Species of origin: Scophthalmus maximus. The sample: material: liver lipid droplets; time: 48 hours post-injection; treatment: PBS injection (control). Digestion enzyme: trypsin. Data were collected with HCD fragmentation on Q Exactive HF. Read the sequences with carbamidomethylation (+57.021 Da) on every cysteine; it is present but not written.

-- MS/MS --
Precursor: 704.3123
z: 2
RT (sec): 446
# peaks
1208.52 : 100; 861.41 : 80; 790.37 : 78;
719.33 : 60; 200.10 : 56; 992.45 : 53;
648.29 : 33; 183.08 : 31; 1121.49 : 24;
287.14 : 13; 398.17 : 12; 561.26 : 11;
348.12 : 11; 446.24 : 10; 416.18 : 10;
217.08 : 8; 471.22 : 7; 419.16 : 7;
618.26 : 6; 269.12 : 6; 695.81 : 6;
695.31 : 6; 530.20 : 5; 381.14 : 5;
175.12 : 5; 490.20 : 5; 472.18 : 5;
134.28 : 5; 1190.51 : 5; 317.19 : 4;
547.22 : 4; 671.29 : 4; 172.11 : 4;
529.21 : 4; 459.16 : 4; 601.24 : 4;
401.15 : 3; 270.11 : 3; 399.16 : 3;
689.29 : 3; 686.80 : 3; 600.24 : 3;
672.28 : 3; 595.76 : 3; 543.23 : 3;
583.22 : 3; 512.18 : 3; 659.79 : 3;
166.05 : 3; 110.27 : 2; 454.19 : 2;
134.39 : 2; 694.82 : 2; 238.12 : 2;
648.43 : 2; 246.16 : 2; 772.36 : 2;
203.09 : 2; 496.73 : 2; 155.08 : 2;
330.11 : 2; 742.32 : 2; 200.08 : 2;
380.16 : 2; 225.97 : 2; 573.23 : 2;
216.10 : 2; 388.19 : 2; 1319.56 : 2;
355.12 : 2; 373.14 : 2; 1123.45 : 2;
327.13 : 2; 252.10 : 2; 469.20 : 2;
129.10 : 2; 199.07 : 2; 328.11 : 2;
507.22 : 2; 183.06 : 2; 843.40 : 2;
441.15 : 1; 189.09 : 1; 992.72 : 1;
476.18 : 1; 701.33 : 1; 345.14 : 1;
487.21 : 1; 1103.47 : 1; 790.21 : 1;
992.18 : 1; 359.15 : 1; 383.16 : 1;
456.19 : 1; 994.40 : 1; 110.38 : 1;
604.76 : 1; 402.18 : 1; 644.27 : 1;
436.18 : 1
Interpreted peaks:
mz,ion
175.12,y1 +R
246.16,y2 +A
317.19,y3 +A
446.24,y4 +E
561.26,y5 +D
648.29,y6 +S
719.33,y7 +A
790.37,y8 +A
861.41,y9 +A
992.45,y10 +M
496.73,y10^2+
1121.49,y11 +E
1208.52,y12 +S
604.76,y12^2+
200.10,b2 +AQ
287.14,b3 +S
416.18,b4 +E
547.22,b5 +M
618.26,b6 +A
689.29,b7 +A
701.33,y7-H2O
772.36,y8-H2O
843.40,y9-H2O
1190.51,y12-H2O
595.76,y12-H2O^2+
1319.56,y13-NH3
659.79,y13-H2O^2+
183.08,b2-NH3
269.12,b3-H2O
270.11,b3-NH3
398.17,b4-H2O
529.21,b5-H2O
530.20,b5-NH3
600.24,b6-H2O
671.29,b7-H2O
742.32,b8-H2O
172.11,a2
388.19,a4
695.31,precursor-H2O^2+
189.09,internal SE-CO
199.07,internal SE-H2O
203.09,internal MA
216.10,internal QS
217.08,internal SE
330.11,internal SEM-H2O
348.12,internal SEM
419.16,internal SEMA
476.18,internal QSEM
695.81,precursor-H2O^2+ iso1
Candidates, best first:
* AQSEMAAASDEAAR [very strong]
Elemental formula: C54H90N18O24S; Precursor error: +0.3 ppm; Explained intensity: 86%; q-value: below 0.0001; Neutral mass: 1406.610 Da